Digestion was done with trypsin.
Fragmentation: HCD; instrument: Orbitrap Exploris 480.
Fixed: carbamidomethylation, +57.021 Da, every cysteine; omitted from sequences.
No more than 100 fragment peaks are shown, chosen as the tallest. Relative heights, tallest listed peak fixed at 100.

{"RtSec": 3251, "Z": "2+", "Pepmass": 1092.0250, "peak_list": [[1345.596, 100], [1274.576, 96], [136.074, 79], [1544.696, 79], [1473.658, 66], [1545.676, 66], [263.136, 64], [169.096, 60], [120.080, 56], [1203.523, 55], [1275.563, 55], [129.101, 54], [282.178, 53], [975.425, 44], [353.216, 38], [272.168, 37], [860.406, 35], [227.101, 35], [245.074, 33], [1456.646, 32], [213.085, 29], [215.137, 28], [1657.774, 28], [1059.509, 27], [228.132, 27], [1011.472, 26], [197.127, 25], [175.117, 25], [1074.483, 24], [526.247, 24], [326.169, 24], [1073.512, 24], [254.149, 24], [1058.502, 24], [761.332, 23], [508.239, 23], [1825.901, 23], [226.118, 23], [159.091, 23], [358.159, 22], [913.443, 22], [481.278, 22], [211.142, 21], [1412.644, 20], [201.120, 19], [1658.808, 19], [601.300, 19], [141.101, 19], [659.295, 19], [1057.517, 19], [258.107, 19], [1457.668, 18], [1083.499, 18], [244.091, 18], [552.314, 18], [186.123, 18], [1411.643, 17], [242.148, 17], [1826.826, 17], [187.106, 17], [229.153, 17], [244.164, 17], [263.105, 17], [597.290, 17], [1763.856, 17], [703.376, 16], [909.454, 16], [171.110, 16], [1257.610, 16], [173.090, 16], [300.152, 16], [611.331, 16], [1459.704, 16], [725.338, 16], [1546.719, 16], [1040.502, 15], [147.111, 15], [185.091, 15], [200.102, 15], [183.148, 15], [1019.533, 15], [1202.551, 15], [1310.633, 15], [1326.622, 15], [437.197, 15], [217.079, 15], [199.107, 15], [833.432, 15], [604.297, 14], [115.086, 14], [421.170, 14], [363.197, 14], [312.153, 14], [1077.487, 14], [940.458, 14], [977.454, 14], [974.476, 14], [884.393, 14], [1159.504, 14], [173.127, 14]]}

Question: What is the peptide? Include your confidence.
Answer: EDIPALAQAALDDVCTGGNPR [0.99]

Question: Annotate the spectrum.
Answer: [(175.117, "y1"), (272.168, "y2"), (601.300, "y6"), (761.332, "y7"), (860.406, "y8"), (975.425, "y9"), (1203.523, "y11"), (1274.576, "y12"), (1345.596, "y13"), (1473.658, "y14"), (1544.696, "y15"), (1657.774, "y16"), (1825.901, "y18"), (913.443, "y18^2"), (245.074, "b2"), (358.159, "b3"), (526.247, "b5"), (909.454, "b9"), (1456.646, "y14-NH3"), (437.197, "b4-H2O"), (508.239, "b5-H2O"), (217.079, "a2"), (1083.499, "p-NH3^2"), (282.178, "internal IPA"), (300.152, "internal ALD"), (326.169, "internal DIP"), (353.216, "internal PALA")]